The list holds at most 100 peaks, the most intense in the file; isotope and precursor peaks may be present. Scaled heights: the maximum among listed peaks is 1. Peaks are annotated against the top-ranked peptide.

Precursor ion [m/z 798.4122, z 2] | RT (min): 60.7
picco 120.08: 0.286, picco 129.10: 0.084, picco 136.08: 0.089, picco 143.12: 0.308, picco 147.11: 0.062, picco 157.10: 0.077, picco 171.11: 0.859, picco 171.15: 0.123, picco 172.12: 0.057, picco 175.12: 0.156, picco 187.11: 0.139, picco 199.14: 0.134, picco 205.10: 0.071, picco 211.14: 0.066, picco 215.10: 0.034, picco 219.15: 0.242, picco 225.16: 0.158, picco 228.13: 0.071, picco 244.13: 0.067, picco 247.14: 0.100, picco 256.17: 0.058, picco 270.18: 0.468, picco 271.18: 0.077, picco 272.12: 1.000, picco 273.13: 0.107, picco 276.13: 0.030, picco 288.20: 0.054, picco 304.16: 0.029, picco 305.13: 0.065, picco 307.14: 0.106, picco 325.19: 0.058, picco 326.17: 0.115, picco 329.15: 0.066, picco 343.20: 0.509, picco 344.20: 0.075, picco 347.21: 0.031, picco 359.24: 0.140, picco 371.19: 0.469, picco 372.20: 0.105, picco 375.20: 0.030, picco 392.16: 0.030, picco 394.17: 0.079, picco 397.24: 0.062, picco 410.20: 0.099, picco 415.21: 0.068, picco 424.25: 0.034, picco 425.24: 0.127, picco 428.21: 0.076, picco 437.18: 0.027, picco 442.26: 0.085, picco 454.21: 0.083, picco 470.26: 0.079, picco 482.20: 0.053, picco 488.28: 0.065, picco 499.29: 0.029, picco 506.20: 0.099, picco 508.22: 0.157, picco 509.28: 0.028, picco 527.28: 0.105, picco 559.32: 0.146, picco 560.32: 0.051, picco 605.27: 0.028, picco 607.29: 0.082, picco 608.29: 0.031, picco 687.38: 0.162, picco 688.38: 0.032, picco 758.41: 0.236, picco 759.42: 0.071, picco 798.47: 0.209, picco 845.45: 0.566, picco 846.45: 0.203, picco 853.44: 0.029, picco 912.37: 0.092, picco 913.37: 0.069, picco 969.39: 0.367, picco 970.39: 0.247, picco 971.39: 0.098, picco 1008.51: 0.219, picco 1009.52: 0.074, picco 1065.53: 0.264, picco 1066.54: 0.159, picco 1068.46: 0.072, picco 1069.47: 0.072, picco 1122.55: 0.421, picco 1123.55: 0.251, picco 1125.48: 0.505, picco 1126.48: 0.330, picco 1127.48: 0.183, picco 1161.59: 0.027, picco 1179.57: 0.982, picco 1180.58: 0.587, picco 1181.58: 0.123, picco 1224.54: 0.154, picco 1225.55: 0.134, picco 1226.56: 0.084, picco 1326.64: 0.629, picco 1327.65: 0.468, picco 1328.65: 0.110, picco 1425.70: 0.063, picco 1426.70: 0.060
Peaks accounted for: 175.12 (y1); 288.20 (y2); 359.24 (y3); 488.28 (y4); 559.32 (y5); 687.38 (y6); 758.41 (y7); 845.45 (y8); 1008.51 (y9); 1065.53 (y10); 1122.55 (y11); 1179.57 (y12); 1326.64 (y13); 1425.70 (y14); 171.11 (b2); 270.18 (b3); 143.12 (a2); 171.15 (internal VV-CO); 199.14 (internal VV); 205.10 (internal FG); 219.15 (internal VF-CO); 247.14 (internal VF); 272.12 (internal AEA); 304.16 (internal VFG); 329.15 (internal QAE); 120.08 (immonium F); 136.08 (immonium Y); 172.12 (b2 13C); 271.18 (b3 13C); 273.13 (internal AEA 13C); 560.32 (y5 13C); 688.38 (y6 13C); 759.42 (y7 13C); 846.45 (y8 13C); 1009.52 (y9 13C); 1066.54 (y10 13C); 1123.55 (y11 13C); 1180.58 (y12 13C); 1181.58 (y12 13C2); 1327.65 (y13 13C); 1328.65 (y13 13C2); 1426.70 (y14 13C)
Best candidate: AVVFGGGYSAQAEALR (99%)
Mods: none
Molecular formula: C71H110N20O22
Calculated mass: 1594.8104 Da
Share of listed intensity explained: 61%
Bonds covered: 14 of 15
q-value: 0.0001
Taxon: Helicobacter pylori
Residues whose order the peaks leave open: A1-V2

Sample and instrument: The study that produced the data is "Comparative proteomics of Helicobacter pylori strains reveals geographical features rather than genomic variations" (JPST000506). Sample details: organism: Helicobacter pylori. Protein cleavage by trypsin.